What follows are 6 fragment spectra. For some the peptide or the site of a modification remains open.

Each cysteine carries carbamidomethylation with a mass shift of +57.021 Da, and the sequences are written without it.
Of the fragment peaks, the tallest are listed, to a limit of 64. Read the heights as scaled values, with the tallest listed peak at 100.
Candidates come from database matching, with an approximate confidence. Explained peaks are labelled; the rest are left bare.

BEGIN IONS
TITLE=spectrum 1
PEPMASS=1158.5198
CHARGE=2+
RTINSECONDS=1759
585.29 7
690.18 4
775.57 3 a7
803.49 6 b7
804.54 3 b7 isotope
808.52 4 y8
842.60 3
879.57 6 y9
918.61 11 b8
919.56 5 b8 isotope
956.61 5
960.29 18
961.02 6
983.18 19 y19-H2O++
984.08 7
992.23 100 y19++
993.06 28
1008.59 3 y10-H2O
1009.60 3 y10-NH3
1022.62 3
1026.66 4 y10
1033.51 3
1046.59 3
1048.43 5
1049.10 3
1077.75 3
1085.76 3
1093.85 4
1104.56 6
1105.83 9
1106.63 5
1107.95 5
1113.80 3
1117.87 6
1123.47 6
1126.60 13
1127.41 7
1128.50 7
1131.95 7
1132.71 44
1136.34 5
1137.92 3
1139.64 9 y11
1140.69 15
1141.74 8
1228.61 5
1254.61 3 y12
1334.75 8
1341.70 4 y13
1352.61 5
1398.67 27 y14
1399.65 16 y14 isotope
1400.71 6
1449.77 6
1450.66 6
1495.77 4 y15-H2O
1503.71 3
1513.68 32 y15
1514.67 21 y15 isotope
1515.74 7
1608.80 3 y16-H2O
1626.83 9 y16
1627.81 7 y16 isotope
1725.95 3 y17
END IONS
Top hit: YGIPCVLN[Deamidated]GSDLM[Oxidation]ACAQTGSGK [almost certain, 98%]
Precursor mass error: +0.8 ppm; Backbone bonds with an ion: 11 of 21

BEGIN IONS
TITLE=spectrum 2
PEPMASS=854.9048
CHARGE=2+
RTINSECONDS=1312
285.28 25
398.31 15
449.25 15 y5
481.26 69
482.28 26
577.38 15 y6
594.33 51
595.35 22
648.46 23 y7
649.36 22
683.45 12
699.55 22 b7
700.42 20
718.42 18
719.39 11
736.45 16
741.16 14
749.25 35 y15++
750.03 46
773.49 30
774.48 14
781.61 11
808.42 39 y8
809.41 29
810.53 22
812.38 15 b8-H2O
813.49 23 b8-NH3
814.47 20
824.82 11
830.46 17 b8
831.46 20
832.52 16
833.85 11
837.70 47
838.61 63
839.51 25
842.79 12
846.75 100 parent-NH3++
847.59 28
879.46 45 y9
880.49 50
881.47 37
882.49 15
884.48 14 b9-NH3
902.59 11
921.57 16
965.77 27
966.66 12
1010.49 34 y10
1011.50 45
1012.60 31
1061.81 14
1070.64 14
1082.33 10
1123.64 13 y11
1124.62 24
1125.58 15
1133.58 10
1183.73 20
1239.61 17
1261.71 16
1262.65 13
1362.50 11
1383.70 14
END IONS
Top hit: VLNGSDLMACAQTGSGK [almost certain, 99%]
Precursor mass error: +1.8 ppm; Backbone bonds with an ion: 8 of 16; Cleavage: one end was not made by the enzyme

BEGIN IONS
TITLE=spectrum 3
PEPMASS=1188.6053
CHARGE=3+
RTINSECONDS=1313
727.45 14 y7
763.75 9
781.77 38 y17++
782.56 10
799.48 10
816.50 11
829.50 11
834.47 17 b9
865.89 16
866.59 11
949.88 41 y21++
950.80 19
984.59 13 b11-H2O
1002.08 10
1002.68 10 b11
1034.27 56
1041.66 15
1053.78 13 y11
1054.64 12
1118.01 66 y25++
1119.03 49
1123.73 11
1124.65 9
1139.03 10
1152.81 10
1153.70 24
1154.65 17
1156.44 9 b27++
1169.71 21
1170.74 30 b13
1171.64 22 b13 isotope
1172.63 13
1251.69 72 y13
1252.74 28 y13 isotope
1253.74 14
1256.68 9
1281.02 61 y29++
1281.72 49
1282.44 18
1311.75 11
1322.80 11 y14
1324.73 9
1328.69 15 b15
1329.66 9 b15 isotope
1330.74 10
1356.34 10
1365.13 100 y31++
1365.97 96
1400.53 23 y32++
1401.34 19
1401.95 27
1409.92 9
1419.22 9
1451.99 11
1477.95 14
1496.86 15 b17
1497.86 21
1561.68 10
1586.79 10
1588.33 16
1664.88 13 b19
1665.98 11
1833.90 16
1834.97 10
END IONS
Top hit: ACASNASTAPAPASAPAPAPAPAPAAAPTPASAPVSAPEK as its M+2 isotope [highly likely, 90%]
Backbone bonds with an ion: 12 of 39

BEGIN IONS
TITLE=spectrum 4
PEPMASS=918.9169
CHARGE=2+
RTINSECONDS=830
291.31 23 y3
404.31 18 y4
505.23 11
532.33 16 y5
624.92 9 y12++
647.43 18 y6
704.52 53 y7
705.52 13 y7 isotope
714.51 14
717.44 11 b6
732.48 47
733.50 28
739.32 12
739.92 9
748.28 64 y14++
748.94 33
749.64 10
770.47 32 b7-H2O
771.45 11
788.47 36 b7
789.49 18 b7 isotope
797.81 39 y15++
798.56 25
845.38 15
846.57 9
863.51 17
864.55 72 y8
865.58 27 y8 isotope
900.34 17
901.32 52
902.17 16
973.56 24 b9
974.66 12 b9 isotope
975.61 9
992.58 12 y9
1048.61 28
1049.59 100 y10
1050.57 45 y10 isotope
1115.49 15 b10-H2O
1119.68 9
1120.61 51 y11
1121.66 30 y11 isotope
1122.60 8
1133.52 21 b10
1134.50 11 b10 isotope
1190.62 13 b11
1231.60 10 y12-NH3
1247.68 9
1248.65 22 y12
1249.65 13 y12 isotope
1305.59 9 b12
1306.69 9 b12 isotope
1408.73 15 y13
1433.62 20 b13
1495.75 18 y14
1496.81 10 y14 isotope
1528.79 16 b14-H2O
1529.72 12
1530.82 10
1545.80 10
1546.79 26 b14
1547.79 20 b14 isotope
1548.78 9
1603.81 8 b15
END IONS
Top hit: EIVSCQAGQCGN[Deamidated]QIGSK [highly likely, 95%]
Precursor mass error: +2.7 ppm; Backbone bonds with an ion: 14 of 16

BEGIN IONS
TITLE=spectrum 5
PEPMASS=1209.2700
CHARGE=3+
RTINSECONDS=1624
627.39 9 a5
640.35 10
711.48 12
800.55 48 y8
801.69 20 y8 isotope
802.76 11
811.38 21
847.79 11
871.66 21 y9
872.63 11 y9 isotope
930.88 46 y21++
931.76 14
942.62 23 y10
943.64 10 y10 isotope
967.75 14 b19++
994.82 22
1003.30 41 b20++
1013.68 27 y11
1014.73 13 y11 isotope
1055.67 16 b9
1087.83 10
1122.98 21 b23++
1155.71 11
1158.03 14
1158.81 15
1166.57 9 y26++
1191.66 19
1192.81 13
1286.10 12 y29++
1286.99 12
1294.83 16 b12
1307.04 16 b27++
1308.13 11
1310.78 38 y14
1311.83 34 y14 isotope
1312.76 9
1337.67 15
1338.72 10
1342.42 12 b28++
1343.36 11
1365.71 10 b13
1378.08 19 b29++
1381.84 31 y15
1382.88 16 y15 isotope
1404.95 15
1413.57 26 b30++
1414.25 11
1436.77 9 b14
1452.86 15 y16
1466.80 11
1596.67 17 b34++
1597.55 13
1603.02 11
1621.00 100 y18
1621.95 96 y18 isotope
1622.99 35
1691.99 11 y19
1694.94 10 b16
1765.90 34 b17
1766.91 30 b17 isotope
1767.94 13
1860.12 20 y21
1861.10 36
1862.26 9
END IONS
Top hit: NWKPEAEEAPAAAAEEAPAAPAAATPVAAAPVAVSGDR as its M+1 isotope [highly likely, 85%]
Backbone bonds with an ion: 16 of 37

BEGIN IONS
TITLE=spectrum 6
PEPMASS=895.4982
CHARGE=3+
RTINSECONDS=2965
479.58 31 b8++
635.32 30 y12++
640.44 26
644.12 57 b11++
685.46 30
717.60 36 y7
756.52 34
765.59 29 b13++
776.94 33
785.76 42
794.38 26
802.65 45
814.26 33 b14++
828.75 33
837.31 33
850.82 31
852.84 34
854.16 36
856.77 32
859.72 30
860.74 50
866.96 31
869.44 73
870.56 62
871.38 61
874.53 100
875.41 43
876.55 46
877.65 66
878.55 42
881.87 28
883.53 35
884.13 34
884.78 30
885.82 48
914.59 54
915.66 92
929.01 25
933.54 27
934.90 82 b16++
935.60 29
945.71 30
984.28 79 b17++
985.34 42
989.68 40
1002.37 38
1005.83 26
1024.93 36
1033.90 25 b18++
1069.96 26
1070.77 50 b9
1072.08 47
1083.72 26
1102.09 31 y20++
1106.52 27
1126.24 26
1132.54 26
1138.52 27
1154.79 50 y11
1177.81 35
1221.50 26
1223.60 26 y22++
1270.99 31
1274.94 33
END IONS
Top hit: HTLEIIHLLTDENPLQVVVDAVSK as its M+1 isotope [more likely than not, 70%]; else HTLEIIHLLTDEN[Deamidated]PLQVVVDAVSK [less likely, 15%]; else HTLEIIHLLTDENPLQ[Deamidated]VVVDAVSK [less likely, 10%]
Deamidation and a 13C precursor both add about 1 Da.

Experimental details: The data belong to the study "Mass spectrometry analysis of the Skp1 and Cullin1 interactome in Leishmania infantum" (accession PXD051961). Source organism: Leishmania infantum. Proteins were digested with trypsin. Instrument: LTQ Orbitrap Velos (fragmentation by CID). The fragment scans are low resolution (about ±0.5 m/z).